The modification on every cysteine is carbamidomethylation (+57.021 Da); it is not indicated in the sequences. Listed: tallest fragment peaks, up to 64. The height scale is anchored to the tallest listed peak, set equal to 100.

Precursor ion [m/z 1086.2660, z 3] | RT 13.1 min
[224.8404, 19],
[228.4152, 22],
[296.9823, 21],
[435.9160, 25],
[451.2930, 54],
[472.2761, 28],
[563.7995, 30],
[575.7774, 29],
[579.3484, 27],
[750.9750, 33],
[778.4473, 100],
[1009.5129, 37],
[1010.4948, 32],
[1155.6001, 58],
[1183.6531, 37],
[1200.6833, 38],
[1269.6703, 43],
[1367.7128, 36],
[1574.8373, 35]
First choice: (-17.03)-QILIQQALGSNNPIVYAHLPIILDETSGKK
Confidence: 0.60
Close rivals: another sequence or form (0.40)
Fragment assignments: 778.4473 [b7], 451.2930 [b4], 1200.6833 [y11], 1183.6531 [y22++], 579.3484 [b5]

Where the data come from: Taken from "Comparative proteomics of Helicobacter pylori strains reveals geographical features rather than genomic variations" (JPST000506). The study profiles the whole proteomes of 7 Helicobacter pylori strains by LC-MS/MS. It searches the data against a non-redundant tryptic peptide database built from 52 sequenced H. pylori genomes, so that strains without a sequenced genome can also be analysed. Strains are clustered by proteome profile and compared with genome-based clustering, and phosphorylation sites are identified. Enzyme: trypsin.